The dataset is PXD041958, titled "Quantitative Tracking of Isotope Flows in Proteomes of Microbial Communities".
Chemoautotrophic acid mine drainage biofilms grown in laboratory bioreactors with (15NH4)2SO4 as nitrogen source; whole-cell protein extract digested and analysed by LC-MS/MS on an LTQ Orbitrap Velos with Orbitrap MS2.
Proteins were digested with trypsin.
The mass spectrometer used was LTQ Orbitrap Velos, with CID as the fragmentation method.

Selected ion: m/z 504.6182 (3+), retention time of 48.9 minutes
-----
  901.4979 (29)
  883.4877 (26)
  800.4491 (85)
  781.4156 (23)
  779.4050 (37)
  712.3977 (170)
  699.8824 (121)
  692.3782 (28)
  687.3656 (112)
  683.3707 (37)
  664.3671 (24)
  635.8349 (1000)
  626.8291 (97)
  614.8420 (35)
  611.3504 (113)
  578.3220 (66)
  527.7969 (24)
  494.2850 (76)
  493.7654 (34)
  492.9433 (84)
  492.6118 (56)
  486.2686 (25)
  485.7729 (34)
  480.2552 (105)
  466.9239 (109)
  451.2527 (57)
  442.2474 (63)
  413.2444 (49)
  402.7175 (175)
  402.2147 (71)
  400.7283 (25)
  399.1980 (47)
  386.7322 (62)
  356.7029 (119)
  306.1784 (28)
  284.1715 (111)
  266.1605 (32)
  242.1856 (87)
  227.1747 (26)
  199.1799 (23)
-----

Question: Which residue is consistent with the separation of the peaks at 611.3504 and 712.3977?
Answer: Subtraction gives 101.0473, which matches the residue mass of threonine (T) (101.0477).

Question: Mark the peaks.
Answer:
| m/z | ion |
|---|---|
| 242.1856 | b2 |
| 266.1605 | y2-H2O |
| 284.1715 | y2 |
| 306.1784 | y5++ |
| 356.7029 | y6++ |
| 399.1980 | y3 |
| 400.7283 | b8++ |
| 413.2444 | y7++ |
| 442.2474 | b9-H2O++ |
| 451.2527 | b9++ |
| 466.9239 | y13+++ |
| 480.2552 | y4-H2O |
| 527.7969 | y10++ |
| 578.3220 | y11++ |
| 611.3504 | y5 |
| 614.8420 | b12++ |
| 626.8291 | y12-H2O++ |
| 635.8349 | y12++ |
| 683.3707 | b13++ |
| 687.3656 | b7 |
| 699.8824 | y13++ |
| 712.3977 | y6 |
| 800.4491 | b8 |
| 883.4877 | b9-H2O |
| 901.4979 | b9 |

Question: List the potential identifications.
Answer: IKDTTGAITIVDHK (prob. 0.99)